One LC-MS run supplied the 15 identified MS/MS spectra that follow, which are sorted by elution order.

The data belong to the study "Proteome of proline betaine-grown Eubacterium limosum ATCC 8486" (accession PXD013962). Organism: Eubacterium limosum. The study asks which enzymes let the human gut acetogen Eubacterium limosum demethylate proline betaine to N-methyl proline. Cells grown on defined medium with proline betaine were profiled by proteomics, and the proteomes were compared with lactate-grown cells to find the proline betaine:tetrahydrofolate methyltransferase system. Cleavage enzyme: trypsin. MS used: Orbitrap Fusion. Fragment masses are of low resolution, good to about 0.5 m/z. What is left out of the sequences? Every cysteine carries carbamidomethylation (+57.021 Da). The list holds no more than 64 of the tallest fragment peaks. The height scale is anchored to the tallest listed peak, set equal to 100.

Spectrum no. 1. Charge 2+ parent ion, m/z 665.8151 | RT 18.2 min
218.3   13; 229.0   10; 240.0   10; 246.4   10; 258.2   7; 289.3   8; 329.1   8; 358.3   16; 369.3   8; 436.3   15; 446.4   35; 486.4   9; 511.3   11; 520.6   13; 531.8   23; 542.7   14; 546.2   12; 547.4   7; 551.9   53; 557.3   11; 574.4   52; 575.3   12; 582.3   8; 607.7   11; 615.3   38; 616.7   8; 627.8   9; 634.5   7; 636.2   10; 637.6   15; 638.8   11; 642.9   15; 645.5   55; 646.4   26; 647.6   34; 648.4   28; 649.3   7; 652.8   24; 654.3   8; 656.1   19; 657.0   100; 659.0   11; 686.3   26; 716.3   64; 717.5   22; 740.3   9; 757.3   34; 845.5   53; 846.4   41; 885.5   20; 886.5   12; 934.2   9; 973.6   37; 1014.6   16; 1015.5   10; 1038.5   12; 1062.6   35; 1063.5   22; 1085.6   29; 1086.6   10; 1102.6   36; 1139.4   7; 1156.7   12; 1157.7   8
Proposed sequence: VEEQEAAQEAAR (near certain)
Peak identities: 246.4 [y2+], 446.4 [y4+], 574.4 [y5+], 645.5 [y6+], 716.3 [y7+], 845.5 [y8+], 973.6 [y9+], 1102.6 [y10+], 551.9 [y10++], 616.7 [y11++], 229.0 [b2+], 358.3 [b3+], 486.4 [b4+], 615.3 [b5+], 686.3 [b6+], 757.3 [b7+], 885.5 [b8+], 1014.6 [b9+], 1085.6 [b10+], 1156.7 [b11+], 557.3 [y5-NH3+], 740.3 [b7-NH3+], 1139.4 [b11-NH3+], 657.0 [p-H2O++], 575.3 [y5+ 13C], 646.4 [y6+ 13C], 717.5 [y7+ 13C], 886.5 [b8+ 13C], 1015.5 [b9+ 13C], 1086.6 [b10+ 13C], 1157.7 [b11+ 13C]

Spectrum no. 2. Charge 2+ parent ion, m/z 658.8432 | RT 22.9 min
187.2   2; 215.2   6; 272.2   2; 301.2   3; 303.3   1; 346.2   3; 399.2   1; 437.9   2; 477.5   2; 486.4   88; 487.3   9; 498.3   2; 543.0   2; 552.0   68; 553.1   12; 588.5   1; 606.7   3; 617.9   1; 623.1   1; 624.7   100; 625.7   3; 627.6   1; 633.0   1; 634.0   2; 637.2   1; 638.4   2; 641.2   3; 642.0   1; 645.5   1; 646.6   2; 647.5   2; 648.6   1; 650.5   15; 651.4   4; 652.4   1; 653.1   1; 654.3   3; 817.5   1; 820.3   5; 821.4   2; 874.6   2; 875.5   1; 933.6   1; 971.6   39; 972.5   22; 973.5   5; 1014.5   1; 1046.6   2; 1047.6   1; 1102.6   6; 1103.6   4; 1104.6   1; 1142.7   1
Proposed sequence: TIMPGYTHLQR (near certain)
Peak identities: 654.3 [y5+], 874.6 [y7+], 437.9 [y7++], 971.6 [y8+], 486.4 [y8++], 1102.6 [y9+], 552.0 [y9++], 215.2 [b2+], 346.2 [b3+], 1014.5 [b9+], 875.5 [y7+ 13C], 972.5 [y8+ 13C], 1103.6 [y9+ 13C]

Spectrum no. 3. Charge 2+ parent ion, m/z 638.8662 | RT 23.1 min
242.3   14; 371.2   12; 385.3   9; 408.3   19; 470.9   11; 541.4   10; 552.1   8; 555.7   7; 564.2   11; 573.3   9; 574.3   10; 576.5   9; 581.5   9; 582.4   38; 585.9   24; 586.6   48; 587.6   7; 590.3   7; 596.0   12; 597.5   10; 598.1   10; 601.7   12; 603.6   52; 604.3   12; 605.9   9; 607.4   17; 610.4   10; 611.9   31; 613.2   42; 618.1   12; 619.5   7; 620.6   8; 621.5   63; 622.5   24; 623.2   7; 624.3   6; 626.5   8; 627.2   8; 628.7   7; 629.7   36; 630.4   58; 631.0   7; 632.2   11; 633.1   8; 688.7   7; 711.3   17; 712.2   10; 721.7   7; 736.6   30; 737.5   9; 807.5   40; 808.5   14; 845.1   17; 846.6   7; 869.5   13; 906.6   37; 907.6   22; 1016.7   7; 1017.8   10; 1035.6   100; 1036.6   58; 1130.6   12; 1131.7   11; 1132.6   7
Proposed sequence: LKEVANTIFNK (near certain)
Peak identities: 408.3 [y3+], 736.6 [y6+], 807.5 [y7+], 906.6 [y8+], 1035.6 [y9+], 582.4 [y10++], 242.3 [b2+], 371.2 [b3+], 541.4 [b5+], 869.5 [b8+], 1016.7 [b9+], 1130.6 [b10+], 629.7 [p-H2O++], 737.5 [y6+ 13C], 808.5 [y7+ 13C], 907.6 [y8+ 13C], 1036.6 [y9+ 13C]

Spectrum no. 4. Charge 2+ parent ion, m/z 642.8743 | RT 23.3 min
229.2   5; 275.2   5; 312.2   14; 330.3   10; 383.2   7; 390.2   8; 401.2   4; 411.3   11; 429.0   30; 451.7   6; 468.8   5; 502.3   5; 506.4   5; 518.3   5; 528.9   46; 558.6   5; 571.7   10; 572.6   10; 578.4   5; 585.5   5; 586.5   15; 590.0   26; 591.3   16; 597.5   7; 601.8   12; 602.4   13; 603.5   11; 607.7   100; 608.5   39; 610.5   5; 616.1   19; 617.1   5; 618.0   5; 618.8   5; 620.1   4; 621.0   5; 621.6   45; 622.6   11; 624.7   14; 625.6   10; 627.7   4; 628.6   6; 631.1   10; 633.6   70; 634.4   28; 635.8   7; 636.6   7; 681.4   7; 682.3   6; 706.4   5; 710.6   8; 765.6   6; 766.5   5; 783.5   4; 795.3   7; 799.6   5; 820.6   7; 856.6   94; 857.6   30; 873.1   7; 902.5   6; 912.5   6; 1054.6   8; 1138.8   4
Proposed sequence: IDTVPKEELLK (near certain)
Peak identities: 502.3 [y4+], 631.1 [y5+], 856.6 [y7+], 528.9 [y9++], 586.5 [y10++], 229.2 [b2+], 330.3 [b3+], 783.5 [b7+], 912.5 [b8+], 312.2 [b3-H2O+], 411.3 [b4-H2O+], 401.2 [a4+], 429.0 [b4+ or y7++], 633.6 [p-H2O++], 857.6 [y7+ 13C]

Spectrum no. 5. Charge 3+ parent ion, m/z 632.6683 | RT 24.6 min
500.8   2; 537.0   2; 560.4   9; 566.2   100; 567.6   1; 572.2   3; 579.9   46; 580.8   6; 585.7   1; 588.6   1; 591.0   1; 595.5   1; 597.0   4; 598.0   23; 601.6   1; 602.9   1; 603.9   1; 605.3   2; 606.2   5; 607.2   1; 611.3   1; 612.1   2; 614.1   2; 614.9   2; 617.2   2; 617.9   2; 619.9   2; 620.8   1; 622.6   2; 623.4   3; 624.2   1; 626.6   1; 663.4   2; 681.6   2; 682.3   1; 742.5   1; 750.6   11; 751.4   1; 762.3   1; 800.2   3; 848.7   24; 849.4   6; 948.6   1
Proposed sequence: SLPVHRPVTMDGNAVFR (very likely)
Peak identities: 606.2 [y5+], 750.6 [y13++], 800.2 [y14++], 848.7 [y15++], 566.2 [y15+++], 598.0 [y16-H2O+++], 607.2 [y5+ 13C]

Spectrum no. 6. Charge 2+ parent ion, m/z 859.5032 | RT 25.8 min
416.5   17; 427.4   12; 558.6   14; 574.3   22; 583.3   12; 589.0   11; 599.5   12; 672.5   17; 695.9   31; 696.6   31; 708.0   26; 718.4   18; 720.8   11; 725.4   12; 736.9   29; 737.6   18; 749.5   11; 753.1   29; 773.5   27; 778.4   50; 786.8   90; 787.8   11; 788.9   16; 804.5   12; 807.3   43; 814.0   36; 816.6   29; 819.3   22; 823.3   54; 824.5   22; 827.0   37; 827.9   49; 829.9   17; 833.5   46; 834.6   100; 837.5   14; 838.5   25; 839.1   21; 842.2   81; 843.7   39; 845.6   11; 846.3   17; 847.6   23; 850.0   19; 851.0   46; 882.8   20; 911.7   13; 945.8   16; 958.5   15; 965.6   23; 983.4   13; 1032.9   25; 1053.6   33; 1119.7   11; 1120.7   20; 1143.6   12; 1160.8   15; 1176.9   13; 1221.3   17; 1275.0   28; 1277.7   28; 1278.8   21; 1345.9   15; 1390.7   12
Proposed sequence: LTLITGSSHLHIAQVK (near certain)
Peak identities: 558.6 [y5+], 945.8 [y8+], 1032.9 [y9+], 1119.7 [y10+], 1176.9 [y11+], 589.0 [y11++], 1277.7 [y12+], 1390.7 [y13+], 599.5 [b6+], 773.5 [b8+], 1160.8 [b11+], 786.8 [b15++], 427.4 [y4-H2O+], 851.0 [p-H2O++], 1278.8 [y12+ 13C]

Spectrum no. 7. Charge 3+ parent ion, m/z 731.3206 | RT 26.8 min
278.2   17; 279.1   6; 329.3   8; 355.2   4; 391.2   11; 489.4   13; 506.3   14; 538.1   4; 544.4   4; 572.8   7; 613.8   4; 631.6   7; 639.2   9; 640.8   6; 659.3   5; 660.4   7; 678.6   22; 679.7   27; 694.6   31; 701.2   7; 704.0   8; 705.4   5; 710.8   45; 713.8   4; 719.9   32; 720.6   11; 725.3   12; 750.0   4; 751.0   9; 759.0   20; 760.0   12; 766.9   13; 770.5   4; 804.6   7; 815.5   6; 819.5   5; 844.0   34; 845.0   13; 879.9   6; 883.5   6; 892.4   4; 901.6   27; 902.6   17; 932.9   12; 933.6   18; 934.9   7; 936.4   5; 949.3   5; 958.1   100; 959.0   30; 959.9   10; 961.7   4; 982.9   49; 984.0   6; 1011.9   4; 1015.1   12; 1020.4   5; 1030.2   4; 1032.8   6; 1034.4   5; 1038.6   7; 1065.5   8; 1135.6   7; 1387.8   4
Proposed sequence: YNLDGLEPM[Oxidation]EDYEEHPPK (very likely)
Peak identities: 694.6 [y11++], 759.0 [y12++], 815.5 [y13++], 844.0 [y14++], 901.6 [y15++], 958.1 [y16++], 639.2 [y16+++], 278.2 [b2+], 391.2 [b3+], 506.3 [b4+], 750.0 [y12-H2O++], 489.4 [b4-NH3+], 659.3 [b6-NH3+], 719.9 [b12-H2O++], 725.3 [p-H2O+++]

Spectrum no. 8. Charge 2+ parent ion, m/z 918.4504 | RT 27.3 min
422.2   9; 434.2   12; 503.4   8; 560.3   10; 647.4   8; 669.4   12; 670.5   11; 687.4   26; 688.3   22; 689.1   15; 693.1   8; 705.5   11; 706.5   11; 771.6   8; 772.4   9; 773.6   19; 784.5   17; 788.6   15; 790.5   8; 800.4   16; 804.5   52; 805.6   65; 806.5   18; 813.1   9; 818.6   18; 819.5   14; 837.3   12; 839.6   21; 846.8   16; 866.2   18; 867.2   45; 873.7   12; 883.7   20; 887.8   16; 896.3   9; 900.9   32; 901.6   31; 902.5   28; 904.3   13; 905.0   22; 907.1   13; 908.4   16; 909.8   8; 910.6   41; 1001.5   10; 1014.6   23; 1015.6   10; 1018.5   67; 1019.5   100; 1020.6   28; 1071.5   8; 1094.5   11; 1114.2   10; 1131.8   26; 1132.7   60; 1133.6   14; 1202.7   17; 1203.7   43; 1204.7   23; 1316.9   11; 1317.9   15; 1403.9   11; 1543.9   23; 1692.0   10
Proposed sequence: TGCDSLAITIGTSHGAFK (very likely)
Peak identities: 422.2 [y4+], 804.5 [y8+], 1018.5 [y10+], 1131.8 [y11+], 1202.7 [y12+], 839.6 [y16++], 434.2 [b4+], 705.5 [b7+], 818.6 [b8+], 1001.5 [y10-NH3+], 503.4 [b5-H2O+], 687.4 [b7-H2O+], 800.4 [b8-H2O+], 901.6 [b9-H2O+], 1014.6 [b10-H2O+], 1071.5 [b11-H2O+], 790.5 [a8+], 909.8 [p-H2O++], 1015.6 [b10-H2O+ 13C]

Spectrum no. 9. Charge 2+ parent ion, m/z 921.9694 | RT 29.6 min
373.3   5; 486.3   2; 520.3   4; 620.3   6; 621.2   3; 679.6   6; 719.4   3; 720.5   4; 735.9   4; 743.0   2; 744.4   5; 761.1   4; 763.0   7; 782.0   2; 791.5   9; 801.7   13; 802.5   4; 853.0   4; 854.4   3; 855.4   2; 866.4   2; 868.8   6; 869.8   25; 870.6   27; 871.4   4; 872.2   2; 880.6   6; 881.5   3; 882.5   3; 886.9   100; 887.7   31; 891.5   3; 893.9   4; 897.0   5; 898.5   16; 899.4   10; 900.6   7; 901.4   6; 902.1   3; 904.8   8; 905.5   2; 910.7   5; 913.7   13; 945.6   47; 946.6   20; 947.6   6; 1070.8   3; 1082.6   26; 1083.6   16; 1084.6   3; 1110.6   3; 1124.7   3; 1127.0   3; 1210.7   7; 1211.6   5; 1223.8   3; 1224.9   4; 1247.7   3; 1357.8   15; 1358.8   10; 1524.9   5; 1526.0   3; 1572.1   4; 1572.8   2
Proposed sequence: IQMIFQHPEVSFNPR (near certain)
Peak identities: 620.3 [y5+], 719.4 [y6+], 945.6 [y8+], 1082.6 [y9+], 1210.7 [y10+], 1357.8 [y11+], 679.6 [y11++], 801.7 [y13++], 373.3 [b3+], 486.3 [b4+], 898.5 [b7+], 1124.7 [b9+], 1223.8 [b10+], 744.4 [b6-NH3+], 880.6 [b7-H2O+], 870.6 [a7+], 899.4 [b7+ 13C], 946.6 [y8+ 13C], 1083.6 [y9+ 13C], 1211.6 [y10+ 13C], 1358.8 [y11+ 13C]

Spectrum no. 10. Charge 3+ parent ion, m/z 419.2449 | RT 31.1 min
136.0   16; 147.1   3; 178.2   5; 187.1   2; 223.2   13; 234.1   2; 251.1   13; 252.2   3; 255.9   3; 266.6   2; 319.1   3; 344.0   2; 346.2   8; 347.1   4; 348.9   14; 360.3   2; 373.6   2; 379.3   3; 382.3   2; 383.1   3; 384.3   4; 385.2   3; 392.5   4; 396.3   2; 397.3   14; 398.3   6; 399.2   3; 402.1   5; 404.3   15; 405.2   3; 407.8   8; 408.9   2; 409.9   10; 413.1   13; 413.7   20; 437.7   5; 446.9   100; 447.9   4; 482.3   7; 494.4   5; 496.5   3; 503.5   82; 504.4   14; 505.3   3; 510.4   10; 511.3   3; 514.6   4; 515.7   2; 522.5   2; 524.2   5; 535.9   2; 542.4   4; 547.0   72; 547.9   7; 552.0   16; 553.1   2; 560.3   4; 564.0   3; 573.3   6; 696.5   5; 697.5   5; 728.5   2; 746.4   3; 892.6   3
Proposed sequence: YSIPVWIIHK (near certain)
Peak identities: 147.1 [y1+], 397.3 [y3+], 510.4 [y4+], 696.5 [y5+], 348.9 [y5++], 892.6 [y7+], 446.9 [y7++], 503.5 [y8++], 547.0 [y9++], 251.1 [b2+], 560.3 [b5+], 746.4 [b6+], 346.2 [b3-H2O+], 223.2 [a2+], 136.0 [imm Y], 511.3 [y4+ 13C]

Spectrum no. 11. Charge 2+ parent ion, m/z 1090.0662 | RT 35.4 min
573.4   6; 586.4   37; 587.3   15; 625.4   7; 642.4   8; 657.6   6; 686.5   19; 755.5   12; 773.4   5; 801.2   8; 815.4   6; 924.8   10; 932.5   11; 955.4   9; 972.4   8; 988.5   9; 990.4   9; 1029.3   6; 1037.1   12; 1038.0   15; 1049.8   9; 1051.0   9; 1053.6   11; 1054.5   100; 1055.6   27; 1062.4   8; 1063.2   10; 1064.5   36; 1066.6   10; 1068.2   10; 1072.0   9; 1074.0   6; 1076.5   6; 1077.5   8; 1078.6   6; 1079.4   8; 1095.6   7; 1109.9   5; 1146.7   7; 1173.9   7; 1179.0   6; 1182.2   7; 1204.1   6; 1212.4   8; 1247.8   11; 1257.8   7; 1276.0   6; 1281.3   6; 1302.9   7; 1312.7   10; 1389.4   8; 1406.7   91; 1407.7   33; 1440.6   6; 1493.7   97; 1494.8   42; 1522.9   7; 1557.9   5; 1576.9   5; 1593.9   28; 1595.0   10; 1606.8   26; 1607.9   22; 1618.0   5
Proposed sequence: VGVFGLISPDVYSSTAPENVK (very likely)
Peak identities: 586.4 [y5+], 932.5 [y9+], 1095.6 [y10+], 1406.7 [y13+], 1493.7 [y14+], 1606.8 [y15+], 573.4 [b6+], 686.5 [b7+], 773.4 [b8+], 1247.8 [b12+], 1522.9 [b15+], 1593.9 [b16+], 1077.5 [y10-H2O+], 755.5 [b8-H2O+], 1066.6 [b11-H2O+], 587.3 [y5+ 13C], 1407.7 [y13+ 13C], 1494.8 [y14+ 13C], 1595.0 [b16+ 13C], 1607.9 [y15+ 13C]

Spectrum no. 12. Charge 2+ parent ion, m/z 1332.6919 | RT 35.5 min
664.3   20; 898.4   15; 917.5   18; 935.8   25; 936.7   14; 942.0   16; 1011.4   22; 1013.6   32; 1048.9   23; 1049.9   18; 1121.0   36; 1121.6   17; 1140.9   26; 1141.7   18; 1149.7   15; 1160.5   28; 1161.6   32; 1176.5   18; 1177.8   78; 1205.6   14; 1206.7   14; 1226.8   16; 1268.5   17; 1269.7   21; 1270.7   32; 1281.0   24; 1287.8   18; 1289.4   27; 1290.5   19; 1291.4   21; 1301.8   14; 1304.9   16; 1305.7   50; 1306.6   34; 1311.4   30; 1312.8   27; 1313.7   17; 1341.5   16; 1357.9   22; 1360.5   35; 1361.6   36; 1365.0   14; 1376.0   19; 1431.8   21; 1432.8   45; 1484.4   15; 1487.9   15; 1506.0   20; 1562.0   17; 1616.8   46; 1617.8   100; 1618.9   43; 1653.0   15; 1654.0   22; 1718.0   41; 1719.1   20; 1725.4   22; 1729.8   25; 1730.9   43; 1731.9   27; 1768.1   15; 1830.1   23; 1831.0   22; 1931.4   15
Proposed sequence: VLVIGSGPIVIGQAAEFDYAGTQACK (very likely)
Peak identities: 664.3 [y6+], 898.4 [y8+], 1013.6 [y9+], 1160.5 [y10+], 1289.4 [y11+], 1360.5 [y12+], 1431.8 [y13+], 1616.8 [y15+], 1729.8 [y16+], 1121.0 [y22++], 1226.8 [y24++], 935.8 [b10+], 1304.9 [b14+], 1376.0 [b15+], 917.5 [b10-H2O+], 1287.8 [b14-NH3+], 1357.9 [b15-H2O+], 1487.9 [b16-NH3+], 1048.9 [b11+ or y20++], 936.7 [b10+ 13C], 1290.5 [y11+ 13C], 1361.6 [y12+ 13C]

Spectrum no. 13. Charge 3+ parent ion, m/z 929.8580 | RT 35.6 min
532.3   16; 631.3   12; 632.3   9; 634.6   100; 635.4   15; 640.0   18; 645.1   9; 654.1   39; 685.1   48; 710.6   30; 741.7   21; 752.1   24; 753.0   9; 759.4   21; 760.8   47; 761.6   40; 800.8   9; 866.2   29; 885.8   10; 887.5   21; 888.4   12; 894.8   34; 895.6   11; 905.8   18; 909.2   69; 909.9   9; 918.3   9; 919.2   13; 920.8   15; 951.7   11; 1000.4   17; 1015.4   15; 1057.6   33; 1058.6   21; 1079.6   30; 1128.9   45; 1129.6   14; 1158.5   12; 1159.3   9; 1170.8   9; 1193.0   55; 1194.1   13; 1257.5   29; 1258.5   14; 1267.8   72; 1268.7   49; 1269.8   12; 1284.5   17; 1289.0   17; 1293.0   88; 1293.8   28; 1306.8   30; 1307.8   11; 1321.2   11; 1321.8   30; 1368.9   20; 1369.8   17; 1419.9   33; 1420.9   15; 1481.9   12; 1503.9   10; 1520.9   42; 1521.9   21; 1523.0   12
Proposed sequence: VLFLNNAINHGILTPLGLQQVQEAGK (near certain)
Peak identities: 532.3 [y5+], 631.3 [y6+], 759.4 [y7+], 887.5 [y8+], 1057.6 [y10+], 1170.8 [y11+], 1267.8 [y12+], 634.6 [y12++], 1368.9 [y13+], 685.1 [y13++], 1481.9 [y14+], 741.7 [y14++], 1158.5 [y22++], 1306.8 [b12+], 654.1 [b12++], 1419.9 [b13+], 710.6 [b13++], 1520.9 [b14+], 760.8 [b14++], 866.2 [b16++], 894.8 [b17++], 1015.4 [b19++], 1079.6 [b20++], 1128.9 [b21++], 1193.0 [b22++], 1257.5 [b23++], 1293.0 [b24++], 1321.2 [b25++], 752.1 [b14-H2O++], 888.4 [y8+ 13C], 1058.6 [y10+ 13C], 1268.7 [y12+ 13C], 1307.8 [b12+ 13C], 1369.8 [y13+ 13C], 1420.9 [b13+ 13C], 1521.9 [b14+ 13C]

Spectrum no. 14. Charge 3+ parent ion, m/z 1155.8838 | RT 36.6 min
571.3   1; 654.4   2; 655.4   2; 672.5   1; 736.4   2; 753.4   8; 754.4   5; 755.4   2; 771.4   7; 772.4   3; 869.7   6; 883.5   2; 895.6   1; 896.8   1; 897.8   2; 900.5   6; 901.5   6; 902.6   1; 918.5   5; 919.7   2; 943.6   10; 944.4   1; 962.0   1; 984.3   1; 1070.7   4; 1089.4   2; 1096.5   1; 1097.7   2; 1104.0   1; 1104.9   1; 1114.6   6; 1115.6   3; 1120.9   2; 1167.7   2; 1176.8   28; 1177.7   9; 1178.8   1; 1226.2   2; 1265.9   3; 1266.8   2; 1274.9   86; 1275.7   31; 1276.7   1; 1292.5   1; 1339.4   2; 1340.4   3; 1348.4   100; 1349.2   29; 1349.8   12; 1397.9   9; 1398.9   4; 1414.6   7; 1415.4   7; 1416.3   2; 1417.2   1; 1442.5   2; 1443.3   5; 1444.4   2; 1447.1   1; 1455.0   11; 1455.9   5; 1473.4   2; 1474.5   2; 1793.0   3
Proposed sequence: TVDELNVFPVPDGDTGTNMSLTFSHSVSELEK (very likely)
Peak identities: 1070.7 [y20++], 1176.8 [y22++], 1274.9 [y24++], 1348.4 [y25++], 1397.9 [y26++], 1455.0 [y27++], 771.4 [b7+], 918.5 [b8+], 1114.6 [b10+], 1167.7 [y22-H2O++], 654.4 [b6-H2O+], 753.4 [b7-H2O+], 900.5 [b8-H2O+], 772.4 [b7+ 13C], 919.7 [b8+ 13C], 1115.6 [b10+ 13C]

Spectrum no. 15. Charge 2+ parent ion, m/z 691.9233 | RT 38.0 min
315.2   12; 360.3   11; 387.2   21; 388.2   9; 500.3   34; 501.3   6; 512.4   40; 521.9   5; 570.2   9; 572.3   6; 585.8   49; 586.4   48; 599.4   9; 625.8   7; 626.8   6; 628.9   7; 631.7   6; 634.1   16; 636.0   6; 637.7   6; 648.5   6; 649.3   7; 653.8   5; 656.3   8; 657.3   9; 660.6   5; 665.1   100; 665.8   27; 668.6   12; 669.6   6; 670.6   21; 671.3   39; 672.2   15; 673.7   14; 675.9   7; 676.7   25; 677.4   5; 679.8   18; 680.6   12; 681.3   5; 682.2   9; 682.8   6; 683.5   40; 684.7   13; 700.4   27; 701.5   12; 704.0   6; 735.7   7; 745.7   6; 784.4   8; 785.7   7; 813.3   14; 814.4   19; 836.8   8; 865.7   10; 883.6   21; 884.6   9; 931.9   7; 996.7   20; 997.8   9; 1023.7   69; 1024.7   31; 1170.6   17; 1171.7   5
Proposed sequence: VLFPLITVIPDR (near certain)
Peak identities: 387.2 [y3+], 500.3 [y4+], 599.4 [y5+], 700.4 [y6+], 1023.7 [y9+], 512.4 [y9++], 1170.6 [y10+], 585.8 [y10++], 360.3 [b3+], 570.2 [b5+], 784.4 [b7+], 883.6 [b8+], 996.7 [b9+], 682.8 [p-H2O++], 501.3 [y4+ 13C], 701.5 [y6+ 13C], 884.6 [b8+ 13C], 997.8 [b9+ 13C], 1024.7 [y9+ 13C], 1171.7 [y10+ 13C]